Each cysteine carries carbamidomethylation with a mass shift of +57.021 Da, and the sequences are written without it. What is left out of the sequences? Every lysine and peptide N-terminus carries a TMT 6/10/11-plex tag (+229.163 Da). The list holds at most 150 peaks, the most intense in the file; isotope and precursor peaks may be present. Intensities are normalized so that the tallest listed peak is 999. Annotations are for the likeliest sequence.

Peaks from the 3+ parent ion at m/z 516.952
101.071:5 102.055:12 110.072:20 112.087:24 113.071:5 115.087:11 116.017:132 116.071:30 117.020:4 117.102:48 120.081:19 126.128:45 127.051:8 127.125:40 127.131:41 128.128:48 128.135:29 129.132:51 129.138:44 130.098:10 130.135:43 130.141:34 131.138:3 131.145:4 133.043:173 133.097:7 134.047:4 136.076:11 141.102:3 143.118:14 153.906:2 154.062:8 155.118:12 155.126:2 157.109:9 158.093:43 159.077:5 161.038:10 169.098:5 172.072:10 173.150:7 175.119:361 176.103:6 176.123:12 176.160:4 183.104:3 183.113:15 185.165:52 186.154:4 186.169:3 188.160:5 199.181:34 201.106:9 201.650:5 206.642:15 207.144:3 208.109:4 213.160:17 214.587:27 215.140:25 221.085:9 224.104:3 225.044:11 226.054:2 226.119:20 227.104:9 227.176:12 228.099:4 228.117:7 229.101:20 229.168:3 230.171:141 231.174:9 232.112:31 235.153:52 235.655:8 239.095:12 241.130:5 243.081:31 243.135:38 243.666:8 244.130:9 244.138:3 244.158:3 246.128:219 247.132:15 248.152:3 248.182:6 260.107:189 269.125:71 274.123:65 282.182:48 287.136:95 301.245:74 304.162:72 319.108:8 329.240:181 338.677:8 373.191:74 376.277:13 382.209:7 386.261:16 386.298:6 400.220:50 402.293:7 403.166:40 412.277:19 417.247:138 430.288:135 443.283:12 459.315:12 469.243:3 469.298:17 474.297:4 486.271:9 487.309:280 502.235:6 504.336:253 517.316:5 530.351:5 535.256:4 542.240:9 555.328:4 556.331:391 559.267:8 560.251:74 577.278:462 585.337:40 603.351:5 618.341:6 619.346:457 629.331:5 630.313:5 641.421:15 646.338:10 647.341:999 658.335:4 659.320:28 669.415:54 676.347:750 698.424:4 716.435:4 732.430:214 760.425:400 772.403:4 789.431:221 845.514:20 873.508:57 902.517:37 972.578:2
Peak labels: y1 +R (175.12) | y2 +E (304.16) | y3 +I (417.25) | y4 +C (577.28) | y5 +V (676.35) | y5++ (338.68) | y6 +I (789.43) | y7 +L (902.52) | b1 +V (329.24) | b2 +T (430.29) | b3 +G (487.31) | b4 +C (647.34) | b5 +L (760.43) | b6 +I (873.51) | b7 +V (972.58) | y1-H2O (157.11) | y1-NH3 (158.09) | y2-NH3 (287.14) | y3-NH3 (400.22) | y4-H2O (559.27) | y4-NH3 (560.25) | y5-H2O (658.34) | y5-NH3 (659.32) | y6-NH3 (772.40) | b2-H2O (412.28) | b3-H2O (469.30) | b4-H2O (629.33) | a1 (301.25) | a2 (402.29) | a3 (459.32) | a4 (619.35) | a5 (732.43) | a6 (845.51) | internal TG (159.08) | internal IV-CO (185.17) | internal LI-CO (199.18) | internal IV (213.16) | internal IE-CO (215.14) | internal LI (227.18) | internal VC-CO (232.11) | internal IE (243.14) | internal CL-CO (246.13) | internal VC (260.11) | internal CL (274.12) | internal TGC (319.11) | internal IVC (373.19) | internal CIE (403.17) | internal VCIE (502.24) | imm E (102.06) | imm R-NH3 (112.09) | imm C(cam) (133.04) | intact tag (230.17) | tag reporter (126.13) | tag reporter (127.13) | tag reporter (127.13) | tag reporter (128.13) | tag reporter (128.14) | tag reporter (129.13) | tag reporter (129.14) | tag reporter (130.14) | tag reporter (130.14) | tag reporter (131.14) | tag reporter (131.15) | imm C(cam) iso1 (134.05) | y1 iso1 (176.12) | internal IV-CO iso1 (186.17) | intact tag iso1 (231.17) | internal IE iso1 (244.14) | internal CL-CO iso1 (247.13)
Interpretation: VTGCLIVCIER (confident, 99%)
Elemental formula: C63[13C]4H118N17[15N]O19S2 | Monoisotopic mass: 1547.8367 Da | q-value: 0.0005 | Measured neutral mass: 1547.834 Da

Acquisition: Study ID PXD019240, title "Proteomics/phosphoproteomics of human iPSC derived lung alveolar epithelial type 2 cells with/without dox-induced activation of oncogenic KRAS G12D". The sample is from Homo sapiens. Experimental condition: strain: iPSC line with NKX2-1 GFP and SFTPC tdTomato reporters; material: iPSC-derived alveolar epithelial type 2 cells; genotype: doxycycline-inducible KRAS G12D in AAVS1; extract: whole proteome; tmt mix: doxycycline vs vehicle. The sample was digested using trypsin. The experiment used Q Exactive HF-X as its mass spectrometer. Where isotope peaks gave a fragment's charge, it was converted to its singly charged m/z.